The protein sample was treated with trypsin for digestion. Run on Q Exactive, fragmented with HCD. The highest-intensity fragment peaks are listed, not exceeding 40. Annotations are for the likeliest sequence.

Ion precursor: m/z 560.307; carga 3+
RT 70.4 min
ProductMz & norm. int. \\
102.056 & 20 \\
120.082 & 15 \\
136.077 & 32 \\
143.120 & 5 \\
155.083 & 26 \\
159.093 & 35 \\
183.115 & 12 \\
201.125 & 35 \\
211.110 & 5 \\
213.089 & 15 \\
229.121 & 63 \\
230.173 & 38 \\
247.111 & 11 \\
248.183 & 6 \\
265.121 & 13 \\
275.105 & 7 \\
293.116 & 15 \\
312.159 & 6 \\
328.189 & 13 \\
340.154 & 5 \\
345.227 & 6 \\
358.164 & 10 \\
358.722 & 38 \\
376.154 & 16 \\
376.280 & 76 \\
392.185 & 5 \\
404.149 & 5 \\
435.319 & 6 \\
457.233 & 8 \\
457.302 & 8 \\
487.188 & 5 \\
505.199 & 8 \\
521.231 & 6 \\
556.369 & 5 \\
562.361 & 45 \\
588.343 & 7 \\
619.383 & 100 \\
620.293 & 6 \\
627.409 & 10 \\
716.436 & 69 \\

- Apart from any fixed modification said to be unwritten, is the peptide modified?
  Affirmative: a TMT 6/10/11-plex tag on K12.

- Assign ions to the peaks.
  619.383 y3
376.280 y1
716.436 y4
229.121 b2
562.361 y2
358.722 y4 2+
230.173 whole tag
201.125 a2
159.093 W immonium
136.077 Y immonium
155.083 int(PG)
102.056 E immonium
293.116 int(EY)
328.189 b3
265.121 int(EY-CO)
358.164 int(EVE)
457.233 b4
275.105 int(EY-H2O)
620.293 b5
521.231 int(EVEY)
392.185 int(VEY)
211.110 b2-H2O
340.154 int(EVE-H2O)

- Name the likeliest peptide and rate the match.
  1) VEVEYETLPGWK[+229.1629]: 0.99

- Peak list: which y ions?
  y1, y2, y3 and y4.

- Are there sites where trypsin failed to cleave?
  Zero missed sites.

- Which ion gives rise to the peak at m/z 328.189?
  At m/z 328.189 the ion is b3, which denotes the first 3 residues (VEV), charge 1+.